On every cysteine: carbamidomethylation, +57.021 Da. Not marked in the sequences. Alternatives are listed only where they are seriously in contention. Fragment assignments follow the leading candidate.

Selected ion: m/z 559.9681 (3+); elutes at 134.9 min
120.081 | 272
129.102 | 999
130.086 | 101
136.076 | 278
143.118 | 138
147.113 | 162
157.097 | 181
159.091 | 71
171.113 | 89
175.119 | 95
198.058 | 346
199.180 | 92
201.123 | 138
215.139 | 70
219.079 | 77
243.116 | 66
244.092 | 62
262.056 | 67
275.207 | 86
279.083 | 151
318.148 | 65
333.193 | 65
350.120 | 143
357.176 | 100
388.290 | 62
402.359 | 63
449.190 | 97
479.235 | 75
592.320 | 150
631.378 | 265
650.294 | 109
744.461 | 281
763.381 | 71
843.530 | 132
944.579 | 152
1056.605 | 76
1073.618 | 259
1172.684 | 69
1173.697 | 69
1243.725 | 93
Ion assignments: 147.113 = y1, 275.207 = y2, 388.290 = y3, 631.378 = y5, 744.461 = y6, 843.530 = y7, 944.579 = y8, 1073.618 = y9, 1172.684 = y10, 1243.725 = y11, 157.097 = b2, 130.086 = y1-17, 129.102 = a2, 143.118 = internal AV-28, 171.113 = internal AV, 201.123 = internal TV, 219.079 = internal M(ox)A, 244.092 = internal NE, 279.083 = internal MM(ox), 318.148 = internal M(ox)AV, 350.120 = internal MM(ox)A, 357.176 = internal INE, 449.190 = internal VMM(ox)A, 1173.697 = y10 isotope
Best hit: GVMM(ox)AVETVINELKK [0.55]; or GVM(ox)MAVETVINELKK [0.40]
Protein's organism: Dicentrarchus labrax; Neutral mass: 1676.882 Da

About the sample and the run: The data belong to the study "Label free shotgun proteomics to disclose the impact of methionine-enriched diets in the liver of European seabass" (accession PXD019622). The sample comes from Dicentrarchus labrax. Sample conditions: material: liver; time: 85 days of feeding. Protease used: trypsin. The spectra were recorded on Q Exactive.